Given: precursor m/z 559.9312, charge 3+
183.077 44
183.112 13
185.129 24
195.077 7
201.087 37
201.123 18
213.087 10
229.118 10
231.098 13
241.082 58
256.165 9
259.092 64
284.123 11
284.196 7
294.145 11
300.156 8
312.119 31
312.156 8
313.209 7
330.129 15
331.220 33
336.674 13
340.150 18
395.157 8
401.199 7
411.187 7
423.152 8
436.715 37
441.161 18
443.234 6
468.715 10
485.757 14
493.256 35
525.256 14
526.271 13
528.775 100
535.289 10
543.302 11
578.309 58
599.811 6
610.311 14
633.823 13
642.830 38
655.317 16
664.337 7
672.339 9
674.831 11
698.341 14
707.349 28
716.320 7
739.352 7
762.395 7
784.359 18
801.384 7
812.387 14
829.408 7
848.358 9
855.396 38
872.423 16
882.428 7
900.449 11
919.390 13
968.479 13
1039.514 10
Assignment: EAEEVALAEEM(+15.99)ERR
Probability correct: 0.90
Monoisotopic mass: 1676.7676 Da; Error: +2.5 ppm; Share of listed intensity explained: 46%; Bonds covered: 6 of 13; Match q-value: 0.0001; Organism: Leishmania mexicana; Precursor neutral mass: 1676.772 Da; Stretches of unproven order: E1-A2, V5-A6, A8-E12
Fragment ions: 578.31 is y10-CH4SO 2+; 183.08 is b2-H2O; 642.83 is y11-CH4SO 2+; 201.09 is b2; 436.72 is y7-CH4SO 2+; 493.26 is y8-CH4SO 2+; 331.22 is y2; 312.12 is b3-H2O; 707.35 is y12-CH4SO 2+; 441.16 is b4-H2O; 872.42 is y7-CH4SO; 330.13 is b3; 610.31 is y10 2+; 525.26 is y8 2+; 919.39 is y7-NH3; 543.30 is y4-CH4SO; 674.83 is y11 2+; 468.72 is y7 2+; 256.17 is internal ALA; 848.36 is y6-NH3; 672.34 is y5-CH4SO; 300.16 is internal EVA; 313.21 is y2-H2O; 739.35 is y12 2+; 801.38 is y6-CH4SO; 284.20 is internal VAL; 443.23 is y3-NH3

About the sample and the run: The origin of the sample is Leishmania mexicana MHOM/GT/2001/U1103. The study asks how loss of the axonemal protein CFAP44 changes the protein composition of the Leishmania mexicana flagellar axoneme. Flagellar skeletons were purified from CFAP44 knockout promastigotes and the parental Cas9 T7 line and compared by label-free quantitative proteomics. Sample details: strain: MHOM/GT/2001/U1103 Cas9 T7; material: flagellar skeletons (axonemes) of promastigotes; genotype: parental (Cas9 T7); extract: detergent- and salt-insoluble flagellar skeleton fraction. Digested with trypsin. Fragmentation by HCD; spectra measured on Q Exactive.